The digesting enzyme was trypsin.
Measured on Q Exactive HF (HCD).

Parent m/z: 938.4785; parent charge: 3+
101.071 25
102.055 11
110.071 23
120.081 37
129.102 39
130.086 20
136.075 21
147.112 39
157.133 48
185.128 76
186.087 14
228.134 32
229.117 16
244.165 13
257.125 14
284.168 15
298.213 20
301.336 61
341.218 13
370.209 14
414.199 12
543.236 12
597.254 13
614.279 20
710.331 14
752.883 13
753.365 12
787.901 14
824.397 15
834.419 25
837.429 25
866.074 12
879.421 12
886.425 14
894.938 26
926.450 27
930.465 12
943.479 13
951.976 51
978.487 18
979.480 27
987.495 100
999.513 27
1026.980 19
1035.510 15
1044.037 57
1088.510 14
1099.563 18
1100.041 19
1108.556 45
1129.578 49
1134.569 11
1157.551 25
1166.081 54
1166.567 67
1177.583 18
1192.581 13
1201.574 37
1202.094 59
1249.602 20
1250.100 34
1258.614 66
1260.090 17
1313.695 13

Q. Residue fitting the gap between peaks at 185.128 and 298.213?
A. Between the peaks lies a gap of 113.085, matching leucine or isoleucine (L/I), for which the residue mass is 113.084.

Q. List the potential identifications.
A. ALINADELANDVAGAEALLDRHQEHK 0.99

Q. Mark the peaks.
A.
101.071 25 immonium Q
102.055 11 immonium E
110.071 23 immonium H
120.081 37 unknown
129.102 39 y1-H2O
130.086 20 y1-NH3
136.075 21 unknown
147.112 39 y1
157.133 48 a2
185.128 76 b2
186.087 14 int NA
228.134 32 int IN
229.117 16 int LD
244.165 13 unknown
257.125 14 unknown
284.168 15 y2
298.213 20 b3
301.336 61 unknown
341.218 13 int LIN
370.209 14 unknown
414.199 12 int INAD
543.236 12 unknown
597.254 13 unknown
614.279 20 unknown
710.331 14 b7-NH3
752.883 13 unknown
753.365 12 unknown
787.901 14 y14++
824.397 15 unknown
834.419 25 y6
837.429 25 y15++
866.074 12 unknown
879.421 12 unknown
886.425 14 y16-NH3++
894.938 26 y16++
926.450 27 unknown
930.465 12 unknown
943.479 13 y17-NH3++
951.976 51 y17++
978.487 18 y18-H2O++
979.480 27 unknown
987.495 100 y18++
999.513 27 unknown
1026.980 19 unknown
1035.510 15 y19-NH3++
1044.037 57 y19++
1088.510 14 unknown
1099.563 18 y20-H2O++
1100.041 19 y20-NH3++
1108.556 45 y20++
1129.578 49 unknown
1134.569 11 unknown
1157.551 25 y21-NH3++
1166.081 54 y21++
1166.567 67 unknown
1177.583 18 unknown
1192.581 13 b23-NH3++
1201.574 37 y22++
1202.094 59 unknown
1249.602 20 y23-H2O++
1250.100 34 y23-NH3++
1258.614 66 y23++
1260.090 17 unknown
1313.695 13 unknown

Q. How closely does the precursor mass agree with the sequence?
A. The expected m/z is 938.4774, making the error +1.2 ppm.

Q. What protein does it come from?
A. Spectrin alpha chain, non-erythrocytic 1 (Sptan1, P16546), residues 382 to 407.

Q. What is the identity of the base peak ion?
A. Ion y18++ is the peak at m/z 987.495: the last 18 residues (ANDVAGAEALLDRHQEHK), charge 2+.

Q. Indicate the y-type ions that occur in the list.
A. y1, y2, y6, y14, y15, y16, y17, y18, y19, y20, y21, y22 and y23.